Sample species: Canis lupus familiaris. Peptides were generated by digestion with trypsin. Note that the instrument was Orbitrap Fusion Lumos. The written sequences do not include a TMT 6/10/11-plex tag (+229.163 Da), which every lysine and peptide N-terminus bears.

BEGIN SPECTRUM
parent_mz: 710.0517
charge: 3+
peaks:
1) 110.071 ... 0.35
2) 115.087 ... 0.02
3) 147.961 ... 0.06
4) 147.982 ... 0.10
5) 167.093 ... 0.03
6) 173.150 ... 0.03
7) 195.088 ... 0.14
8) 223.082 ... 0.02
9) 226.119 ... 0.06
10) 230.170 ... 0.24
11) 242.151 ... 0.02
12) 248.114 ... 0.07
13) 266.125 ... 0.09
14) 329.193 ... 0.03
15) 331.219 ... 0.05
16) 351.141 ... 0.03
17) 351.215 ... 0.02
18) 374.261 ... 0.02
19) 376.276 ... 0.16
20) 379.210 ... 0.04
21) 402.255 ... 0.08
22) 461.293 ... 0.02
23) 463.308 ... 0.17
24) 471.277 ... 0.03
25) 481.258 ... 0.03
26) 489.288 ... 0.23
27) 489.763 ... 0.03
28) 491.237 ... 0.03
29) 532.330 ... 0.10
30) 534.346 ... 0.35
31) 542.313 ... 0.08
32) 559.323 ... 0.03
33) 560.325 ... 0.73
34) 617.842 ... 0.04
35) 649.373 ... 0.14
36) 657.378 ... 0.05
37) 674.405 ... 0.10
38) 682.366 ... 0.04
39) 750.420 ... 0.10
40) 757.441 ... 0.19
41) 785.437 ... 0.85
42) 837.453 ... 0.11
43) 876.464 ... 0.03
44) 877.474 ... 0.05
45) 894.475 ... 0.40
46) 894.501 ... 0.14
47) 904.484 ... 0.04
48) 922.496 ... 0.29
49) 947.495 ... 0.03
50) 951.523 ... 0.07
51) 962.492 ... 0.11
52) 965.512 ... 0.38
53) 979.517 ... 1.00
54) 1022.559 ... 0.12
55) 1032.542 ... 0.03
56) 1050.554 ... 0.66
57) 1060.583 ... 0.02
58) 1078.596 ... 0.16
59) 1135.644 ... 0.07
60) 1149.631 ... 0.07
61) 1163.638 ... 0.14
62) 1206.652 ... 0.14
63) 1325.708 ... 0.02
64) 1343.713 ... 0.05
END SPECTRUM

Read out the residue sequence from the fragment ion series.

With m/z 710.0517 and charge 3+, the precursor has a neutral mass of 2127.133 Da.

Starting from water plus a proton (19.018), the y series reads from the C-terminus:
y1 376.276: +357.258 = K(+229.16)
y2 463.308: +87.032 = S
y3 534.346: +71.038 = A
y4 649.373: +115.027 = D
y5 750.420: +101.047 = T
y6 837.453: +87.033 = S
y7 894.475: +57.022 = G
y8 965.512: +71.037 = A
y9 1078.596: +113.084 = L/I
y10 1149.631: +71.035 = A
y11 1206.652: +57.021 = G
y12 1343.713: +137.061 = H
Gap between the last y ion and the whole peptide (MH+): 784.43 = an unresolved gap

b series | from N-terminus | start H+ (1.007):
b1 331.219: +330.212 = T with the terminal +229.16
b2 402.255: +71.036 = A
b3 489.288: +87.033 = S
b4 560.325: +71.037 = A
b5 657.378: +97.053 = P
b6 785.437: +128.059 = Q
b7 922.496: +137.059 = H
b8 979.517: +57.021 = G
b9 1050.554: +71.037 = A
b10 1163.638: +113.084 = L/I

Assigned peptide TASAPQHGALAGSTDASK, theoretical mass 2127.133 Da. The masses do not tell L from I, so that choice is not read from the ladders.

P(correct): 99%
Assigned peaks: 110.071 [imm(H)], 167.093 [HG-CO internal], 195.088 [HG internal], 226.119 [PQ internal], 230.170 [cleaved tag], 242.151 [GAL internal], 266.125 [QH internal], 331.219 [b1], 374.261 [a2], 376.276 [y1], 379.210 [HGAL internal], 402.255 [b2], 461.293 [a3], 463.308 [y2], 471.277 [b3-H2O], 481.258 [b8-H2O^2], 489.288 [b3], 491.237 [PQHGA internal], 532.330 [a4], 534.346 [y3], 542.313 [b4-H2O], 560.325 [b4], 617.842 [b11^2], 649.373 [y4], 657.378 [b5], 750.420 [y5], 757.441 [a6], 785.437 [b6], 837.453 [y6], 876.464 [y7-H2O], 894.475 [y7], 894.501 [a7], 904.484 [b7-H2O], 922.496 [b7], 947.495 [y8-H2O], 951.523 [a8], 962.492 [b8-NH3], 965.512 [y8], 979.517 [b8], 1022.559 [a9], 1032.542 [b9-H2O], 1050.554 [b9], 1060.583 [y9-H2O], 1078.596 [y9], 1135.644 [a10], 1149.631 [y10], 1163.638 [b10], 1206.652 [y11], 1325.708 [y12-H2O], 1343.713 [y12]